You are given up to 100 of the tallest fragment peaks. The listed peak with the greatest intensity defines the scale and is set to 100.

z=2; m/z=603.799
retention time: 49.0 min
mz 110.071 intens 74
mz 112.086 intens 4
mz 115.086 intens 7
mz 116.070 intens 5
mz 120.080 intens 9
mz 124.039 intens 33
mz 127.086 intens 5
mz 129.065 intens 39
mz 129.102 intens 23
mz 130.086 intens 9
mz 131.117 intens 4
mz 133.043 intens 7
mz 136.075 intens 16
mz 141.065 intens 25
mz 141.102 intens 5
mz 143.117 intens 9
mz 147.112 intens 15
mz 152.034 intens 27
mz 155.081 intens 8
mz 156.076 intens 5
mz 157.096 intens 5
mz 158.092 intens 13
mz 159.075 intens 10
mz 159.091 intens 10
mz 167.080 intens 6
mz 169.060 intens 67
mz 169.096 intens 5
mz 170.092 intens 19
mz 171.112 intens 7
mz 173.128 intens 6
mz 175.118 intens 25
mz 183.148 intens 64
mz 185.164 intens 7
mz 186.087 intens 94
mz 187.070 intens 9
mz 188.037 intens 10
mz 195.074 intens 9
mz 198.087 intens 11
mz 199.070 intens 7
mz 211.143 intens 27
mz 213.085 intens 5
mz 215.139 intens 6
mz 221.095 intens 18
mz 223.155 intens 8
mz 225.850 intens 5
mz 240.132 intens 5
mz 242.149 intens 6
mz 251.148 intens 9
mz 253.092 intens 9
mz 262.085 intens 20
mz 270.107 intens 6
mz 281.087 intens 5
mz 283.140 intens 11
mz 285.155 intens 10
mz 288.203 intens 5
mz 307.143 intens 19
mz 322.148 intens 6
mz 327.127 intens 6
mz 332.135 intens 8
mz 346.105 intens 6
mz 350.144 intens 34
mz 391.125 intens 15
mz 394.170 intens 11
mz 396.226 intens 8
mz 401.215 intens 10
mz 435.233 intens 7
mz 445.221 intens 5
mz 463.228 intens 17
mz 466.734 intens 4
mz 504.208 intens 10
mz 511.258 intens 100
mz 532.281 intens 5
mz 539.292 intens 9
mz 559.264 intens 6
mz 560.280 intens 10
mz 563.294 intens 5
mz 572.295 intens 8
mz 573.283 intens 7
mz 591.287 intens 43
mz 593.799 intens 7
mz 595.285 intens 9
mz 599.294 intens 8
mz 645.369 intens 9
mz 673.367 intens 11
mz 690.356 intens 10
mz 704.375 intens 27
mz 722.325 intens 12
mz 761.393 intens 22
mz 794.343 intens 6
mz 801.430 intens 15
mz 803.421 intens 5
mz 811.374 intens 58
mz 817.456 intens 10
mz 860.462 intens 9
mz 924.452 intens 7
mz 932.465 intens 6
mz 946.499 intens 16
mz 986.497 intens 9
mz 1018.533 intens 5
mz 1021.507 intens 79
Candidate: GQPLPDHLQMA [0.95]
Bonds covered: 5 of 10
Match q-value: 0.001
Neutral mass: 1205.583 Da
Cleavage: one end was not made by the enzyme
Residues the ladder does not order: G1-Q2, P5-D6, H7-Q9, M10-A11
Marked peaks: 110.07 H immonium; 158.09 a2; 169.06 b2-NH3; 186.09 b2; 221.10 y2; 283.14 b3; 350.14 internal PDH; 396.23 b4; 463.23 internal LPDH; 511.26 y9(2+); 560.28 internal PLPDH; 591.29 internal PDHLQ; 595.29 p-NH3(2+); 599.29 y5; 673.37 internal PLPDHL; 722.33 internal PDHLQM; 794.34 y7-NH3; 811.37 y7; 924.45 y8; 986.50 b9; 1021.51 y9

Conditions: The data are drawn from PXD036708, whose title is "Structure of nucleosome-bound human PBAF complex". Organism(s): Homo sapiens. Experimental condition: strain: Expi293F; material: purified recombinant PBAF complex bound to acetylated nucleosome; treatment: DSS cross-linking with ADP-BeF3. Digestion was done with trypsin. The mass spectrometer used was Q Exactive, with HCD as the fragmentation method.